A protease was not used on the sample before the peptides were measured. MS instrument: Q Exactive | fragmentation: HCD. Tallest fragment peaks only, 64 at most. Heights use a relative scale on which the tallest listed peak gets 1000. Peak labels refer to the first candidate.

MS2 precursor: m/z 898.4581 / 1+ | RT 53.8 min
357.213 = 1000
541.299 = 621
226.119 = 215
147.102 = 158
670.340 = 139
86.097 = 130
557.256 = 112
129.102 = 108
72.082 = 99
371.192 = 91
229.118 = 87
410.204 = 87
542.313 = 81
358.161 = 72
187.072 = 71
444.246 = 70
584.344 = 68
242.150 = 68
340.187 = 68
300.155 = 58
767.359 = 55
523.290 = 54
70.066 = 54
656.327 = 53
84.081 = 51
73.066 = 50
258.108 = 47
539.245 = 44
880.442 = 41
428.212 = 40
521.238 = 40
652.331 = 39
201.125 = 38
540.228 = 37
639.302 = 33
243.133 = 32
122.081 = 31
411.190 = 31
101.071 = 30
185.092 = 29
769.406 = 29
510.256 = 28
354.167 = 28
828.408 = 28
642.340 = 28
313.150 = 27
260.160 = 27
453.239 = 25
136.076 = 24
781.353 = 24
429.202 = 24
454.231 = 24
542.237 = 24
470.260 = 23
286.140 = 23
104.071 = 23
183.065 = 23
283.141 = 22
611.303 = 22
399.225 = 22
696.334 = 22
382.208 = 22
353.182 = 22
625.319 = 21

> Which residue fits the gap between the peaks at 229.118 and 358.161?
The peaks are 129.043 apart, matching glutamate (E) with residue mass 129.043.

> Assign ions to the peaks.
mz,ion
260.160,y(2)
357.213,y(3)
444.246,y(4)
541.299,y(5)
670.340,y(6)
229.118,b(2)
358.161,b(3)
639.302,b(6)
767.359,b(7)
242.150,y(2)-H2O
523.290,y(5)-H2O
652.331,y(6)-H2O
201.125,a(2)
611.303,a(6)
880.442,precursor-H2O
185.092,internal PS
226.119,internal PQ
313.150,internal SPQ
410.204,internal PSPQ
411.190,internal EPSP
70.066,P immonium
72.082,V immonium
86.097,L/I immonium
101.071,Q immonium

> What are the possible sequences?
VEEPSPQL [90%]